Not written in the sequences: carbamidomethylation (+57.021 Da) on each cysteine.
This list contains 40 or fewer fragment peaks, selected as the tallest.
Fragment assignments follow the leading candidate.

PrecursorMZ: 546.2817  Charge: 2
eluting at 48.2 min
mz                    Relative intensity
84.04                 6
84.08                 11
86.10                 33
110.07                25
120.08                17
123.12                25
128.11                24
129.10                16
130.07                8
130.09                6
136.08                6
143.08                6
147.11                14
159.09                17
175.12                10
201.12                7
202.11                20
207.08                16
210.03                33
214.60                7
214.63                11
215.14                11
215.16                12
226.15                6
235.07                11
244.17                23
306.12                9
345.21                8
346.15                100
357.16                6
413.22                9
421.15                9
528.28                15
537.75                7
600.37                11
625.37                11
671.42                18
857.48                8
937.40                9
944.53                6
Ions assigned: 84.08 (immonium K-NH3), 86.10 (immonium L/I), 129.10 (y1-H2O), 130.09 (y1-NH3), 147.11 (y1), 159.09 (immonium W), 207.08 (a2), 226.15 (y2-H2O), 235.07 (b2), 244.17 (y2), 345.21 (y3), 357.16 (b3-CH4SO), 421.15 (b3), 600.37 (y6), 671.42 (y7), 857.48 (y8), 944.53 (y9)
Peptide call: M[Oxidation]SWAAIATPK (99%)
Mods: oxidation on M1; Formula: C49H78N12O14S; Error: +0.7 ppm; Bonds covered: 7 of 9; Protein: RNA polymerase II degradation factor 1 (DEF1, P35732); Position in protein: 242-251; Neutral mass: 1090.549 Da

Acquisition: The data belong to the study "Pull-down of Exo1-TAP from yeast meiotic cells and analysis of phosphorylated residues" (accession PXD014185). The sample material stems from Saccharomyces cerevisiae. Study of how the Cdc5 kinase phosphorylates the nuclease Exo1 during meiotic recombination in budding yeast. TAP-tagged Exo1 was pulled down from synchronous ndt80-deleted meiotic cells after induction of CDC5, and the gel band was analysed to map phosphorylated residues. Peptides were produced with trypsin as the protease. Setup: Q Exactive HF-X, HCD.